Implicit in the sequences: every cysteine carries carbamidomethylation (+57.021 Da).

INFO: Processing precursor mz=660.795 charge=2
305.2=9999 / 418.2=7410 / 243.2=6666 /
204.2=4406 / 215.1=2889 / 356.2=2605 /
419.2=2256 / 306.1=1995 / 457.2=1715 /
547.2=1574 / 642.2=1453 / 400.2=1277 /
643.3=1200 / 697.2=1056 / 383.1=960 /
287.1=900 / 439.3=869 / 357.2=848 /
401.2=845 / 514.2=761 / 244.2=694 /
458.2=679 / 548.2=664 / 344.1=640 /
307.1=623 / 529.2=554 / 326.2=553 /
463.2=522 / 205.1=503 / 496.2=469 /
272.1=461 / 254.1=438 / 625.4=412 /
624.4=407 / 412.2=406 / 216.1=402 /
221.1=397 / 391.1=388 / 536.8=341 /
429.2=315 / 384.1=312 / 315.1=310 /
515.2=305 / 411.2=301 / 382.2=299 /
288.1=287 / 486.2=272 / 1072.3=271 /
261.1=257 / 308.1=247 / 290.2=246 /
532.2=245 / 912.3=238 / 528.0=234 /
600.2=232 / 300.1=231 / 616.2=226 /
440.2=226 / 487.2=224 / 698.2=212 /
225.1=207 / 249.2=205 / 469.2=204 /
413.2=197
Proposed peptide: FTCNTPHGVCK
Certainty: highly likely, 85%
Calculated mass: 1319.5751 Da
Explained intensity: 11%
Bonds covered: 6 of 10
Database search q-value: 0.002
Protein match: DNA-directed RNA polymerase subunit beta' (rpoC, P37871)
Location: 890-900
Species: Bacillus subtilis
Observed mass: 1319.575 Da
Cleavage: one end was not made by the enzyme
Peak labels: y8²⁺ (457.2), y7²⁺ (400.2), y6 (697.2), y4 (463.2), b5 (624.4), a2 (221.1), b3-H2O (391.1), y9 (1072.3), y2-NH3 (290.2), y8 (912.3), y5 (600.2), y6 13C (698.2), b2 (249.2)

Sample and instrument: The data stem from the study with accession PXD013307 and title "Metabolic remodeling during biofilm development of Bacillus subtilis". Species: Bacillus subtilis subsp. subtilis NCIB 3610 = ATCC 6051 = DSM 10. Experimental condition: strain: NCIB 3610; material: pellicle biofilm cells; time: 28 h. Digestion of the proteins employed trypsin. Fragmentation = HCD. Fragment tolerance: 0.5 m/z.